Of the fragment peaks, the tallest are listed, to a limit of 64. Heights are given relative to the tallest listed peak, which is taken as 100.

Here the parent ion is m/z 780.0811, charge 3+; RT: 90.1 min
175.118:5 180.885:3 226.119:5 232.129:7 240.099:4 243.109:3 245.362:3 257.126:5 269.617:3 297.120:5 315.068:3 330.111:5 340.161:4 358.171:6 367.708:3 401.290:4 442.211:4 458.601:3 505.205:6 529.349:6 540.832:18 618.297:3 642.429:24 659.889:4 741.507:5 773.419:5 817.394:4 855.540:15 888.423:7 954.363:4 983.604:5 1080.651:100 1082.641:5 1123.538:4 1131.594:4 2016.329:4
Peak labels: 175.118: y1, 401.290: y3, 529.349: y4, 642.429: y5, 741.507: y6, 855.540: y7, 983.604: y8, 1080.651: y9, 540.832: y9^2, 358.171: b4, 505.205: b5, 618.297: b6, 817.394: b8, 888.423: b9, 340.161: b4-H2O, 226.119: internal QP, 243.109: internal NQ, 257.126: internal QQ
Candidate sequences:
1) ASQAM[Oxidation]LAQANQQPQNVLQLLR	99%
Modifications: oxidation on M5; Calculated mass: 2337.2223 Da; Error: -0.4 ppm; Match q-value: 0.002; Measured neutral mass: 2337.221 Da

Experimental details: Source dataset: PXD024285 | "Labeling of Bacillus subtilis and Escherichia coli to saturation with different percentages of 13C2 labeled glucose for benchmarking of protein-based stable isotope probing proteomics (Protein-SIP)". The study's record names Escherichia coli and Bacillus subtilis subsp. subtilis 6051-HGW. Benchmark for protein-based stable isotope probing: Escherichia coli and Bacillus subtilis pure cultures were grown to saturation labeling with glucose in which 0 to 10% was replaced by single-carbon labeled 13C2 glucose (eight levels, triplicate cultures). Proteomes were measured to test algorithms estimating 13C content of peptides. Experimental condition: strain: ATCC 6051; material: cells; medium: Bacillus minimal medium with glucose; treatment: glucose-2-13C labeling; dose: 0% 13C2 glucose (natural abundance). Protease used: trypsin. Instrument: Q Exactive Plus; fragmentation: HCD.